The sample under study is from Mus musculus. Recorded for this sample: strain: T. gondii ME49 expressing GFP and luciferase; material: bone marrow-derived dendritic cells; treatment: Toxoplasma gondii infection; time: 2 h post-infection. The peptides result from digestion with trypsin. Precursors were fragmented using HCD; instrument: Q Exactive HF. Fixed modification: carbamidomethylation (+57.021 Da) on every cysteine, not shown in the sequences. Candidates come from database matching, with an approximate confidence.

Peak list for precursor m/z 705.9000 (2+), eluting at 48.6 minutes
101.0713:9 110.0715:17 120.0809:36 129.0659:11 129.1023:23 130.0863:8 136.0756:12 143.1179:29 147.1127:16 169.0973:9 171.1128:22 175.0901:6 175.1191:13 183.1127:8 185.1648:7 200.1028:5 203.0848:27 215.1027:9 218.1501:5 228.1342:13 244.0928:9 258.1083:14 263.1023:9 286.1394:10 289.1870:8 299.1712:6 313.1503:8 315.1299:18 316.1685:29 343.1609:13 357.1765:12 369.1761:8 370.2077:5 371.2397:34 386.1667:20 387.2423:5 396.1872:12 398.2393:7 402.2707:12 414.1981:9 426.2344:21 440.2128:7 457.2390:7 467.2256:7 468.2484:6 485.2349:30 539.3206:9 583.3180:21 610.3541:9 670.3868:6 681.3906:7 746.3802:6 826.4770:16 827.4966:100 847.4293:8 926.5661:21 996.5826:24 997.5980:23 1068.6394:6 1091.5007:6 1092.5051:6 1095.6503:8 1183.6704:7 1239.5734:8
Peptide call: GAVDAAVPTNIIAAK
Chance of being right: 0.99
PTMs: none; Elemental formula: C62H107N17O20; Calculated mass: 1409.7878 Da; Mass error: -1.7 ppm; Bond coverage: 10 of 14; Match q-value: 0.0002; From protein: V-type proton ATPase subunit H (Atp6v1h, Q8BVE3); Protein positions: 8-22; Species: Mus musculus; Stretches of unproven order: G1-A2, P8-I11
Peak labels: 101.07 = a(2) | 129.07 = b(2) | 129.10 = y(1)-18 | 130.09 = y(1)-17 | 147.11 = y(1) | 218.15 = y(2) | 228.13 = b(3) | 258.11 = int. DAA | 286.14 = int. AVD | 289.19 = y(3) | 313.15 = int. PTN | 343.16 = b(4) | 357.18 = int. AVDA | 396.19 = b(5)-18 | 402.27 = y(4) | 414.20 = b(5) | 426.23 = int. PTNI | 457.24 = a(6) | 467.23 = b(6)-18 | 485.23 = b(6) | 539.32 = int. PTNII | 610.35 = int. PTNIIA | 827.50 = y(8) | 926.57 = y(9) | 997.60 = y(10) | 1068.64 = y(11) | 1183.67 = y(12)
Probable second peptide in the scan: AVFDETYPDPVR, 2+, precursor 704.84. Ions: 171.11 = b(2) | 175.12 = y(1) | 371.24 = y(3) | 583.32 = y(5) | 746.38 = y(6) | 847.43 = y(7) | 1091.50 = y(9)